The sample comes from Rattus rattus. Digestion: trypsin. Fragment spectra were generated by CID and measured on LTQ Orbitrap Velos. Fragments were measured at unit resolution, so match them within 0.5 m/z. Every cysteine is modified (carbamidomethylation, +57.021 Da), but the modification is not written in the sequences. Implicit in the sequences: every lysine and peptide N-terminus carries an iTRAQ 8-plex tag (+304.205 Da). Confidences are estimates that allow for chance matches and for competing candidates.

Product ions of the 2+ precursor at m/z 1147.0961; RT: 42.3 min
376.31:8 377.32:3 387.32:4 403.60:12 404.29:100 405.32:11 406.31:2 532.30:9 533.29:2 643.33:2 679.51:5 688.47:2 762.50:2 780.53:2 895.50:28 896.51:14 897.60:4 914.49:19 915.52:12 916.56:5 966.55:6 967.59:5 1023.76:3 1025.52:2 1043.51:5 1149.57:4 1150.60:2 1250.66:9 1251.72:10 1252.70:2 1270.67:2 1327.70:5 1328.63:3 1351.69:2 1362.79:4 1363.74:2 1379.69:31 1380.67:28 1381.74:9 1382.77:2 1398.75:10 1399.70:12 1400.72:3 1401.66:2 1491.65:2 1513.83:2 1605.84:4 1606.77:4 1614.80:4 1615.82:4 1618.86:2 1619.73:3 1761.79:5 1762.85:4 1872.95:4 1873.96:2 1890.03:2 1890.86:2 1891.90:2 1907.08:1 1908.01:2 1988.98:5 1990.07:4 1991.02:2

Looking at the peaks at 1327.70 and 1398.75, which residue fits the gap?
Here the gap is 71.05, a match for alanine (A) with its residue mass of 71.04.

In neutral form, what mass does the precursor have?
Neutral mass: 2292.178 Da; formula: (m/z − 1.00728) × 2.

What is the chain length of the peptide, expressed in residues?
The peptide is 18 residues long.

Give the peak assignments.
387.32 y3, 688.47 y6, 914.49 y8, 1043.51 y9, 1270.67 y11, 1327.70 y12, 1398.75 y13, 1614.80 y15, 1761.79 y16, 404.29 b1, 532.30 b2, 679.51 b3, 780.53 b4, 895.50 b5, 966.55 b6, 1250.66 b9, 1379.69 b10, 1605.84 b12, 1907.08 b15, 1025.52 y9-H2O, 1872.95 y17-NH3, 762.50 b4-H2O, 1362.79 b10-NH3, 376.31 a1, 405.32 b1 iso1, 533.29 b2 iso1, 915.52 y8 iso1, 1328.63 y12 iso1, 1363.74 b10-NH3 iso1, 1606.77 b12 iso1, 1615.82 y15 iso1, 1762.85 y16 iso1, 1873.96 y17-NH3 iso1, 1908.01 b15 iso1

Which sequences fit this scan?
VQFTDAGNLEPETSLDPR
How sure: probable

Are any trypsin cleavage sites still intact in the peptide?
None present.

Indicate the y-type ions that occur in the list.
y3, y6, y8, y9, y11, y12, y13, y15 and y16.